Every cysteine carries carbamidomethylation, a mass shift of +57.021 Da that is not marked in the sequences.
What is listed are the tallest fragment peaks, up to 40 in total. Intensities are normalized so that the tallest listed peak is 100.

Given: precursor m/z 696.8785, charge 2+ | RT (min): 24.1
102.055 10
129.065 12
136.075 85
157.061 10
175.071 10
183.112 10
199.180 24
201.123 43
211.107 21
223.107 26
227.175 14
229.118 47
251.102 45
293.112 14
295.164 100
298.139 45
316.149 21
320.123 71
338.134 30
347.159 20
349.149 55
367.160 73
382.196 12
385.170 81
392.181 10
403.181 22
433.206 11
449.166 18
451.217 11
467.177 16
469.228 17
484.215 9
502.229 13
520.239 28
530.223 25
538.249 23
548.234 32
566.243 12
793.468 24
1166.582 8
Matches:
1. LLEEDPTLVHAR, probability 0.60
Fragment annotation:
102.055 10 immonium E
129.065 12 unknown
136.075 85 unknown
157.061 10 unknown
175.071 10 unknown
183.112 10 unknown
199.180 24 a2
201.123 43 unknown
211.107 21 unknown
223.107 26 unknown
227.175 14 b2
229.118 47 unknown
251.102 45 unknown
293.112 14 unknown
295.164 100 unknown
298.139 45 unknown
316.149 21 unknown
320.123 71 unknown
338.134 30 unknown
347.159 20 unknown
349.149 55 unknown
367.160 73 unknown
382.196 12 unknown
385.170 81 unknown
392.181 10 unknown
403.181 22 unknown
433.206 11 unknown
449.166 18 unknown
451.217 11 unknown
467.177 16 unknown
469.228 17 unknown
484.215 9 unknown
502.229 13 unknown
520.239 28 unknown
530.223 25 unknown
538.249 23 unknown
548.234 32 unknown
566.243 12 unknown
793.468 24 y7
1166.582 8 y10

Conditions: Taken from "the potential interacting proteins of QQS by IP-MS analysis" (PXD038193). Species: Arabidopsis thaliana. The sample: material: anthers; time: flower stage 12-15; genotype: QQS overexpression (35S:QQS-Flag); extract: anti-FLAG immunoprecipitation. Proteins were cut into peptides with trypsin. Acquisition details: instrument LTQ, fragmentation HCD.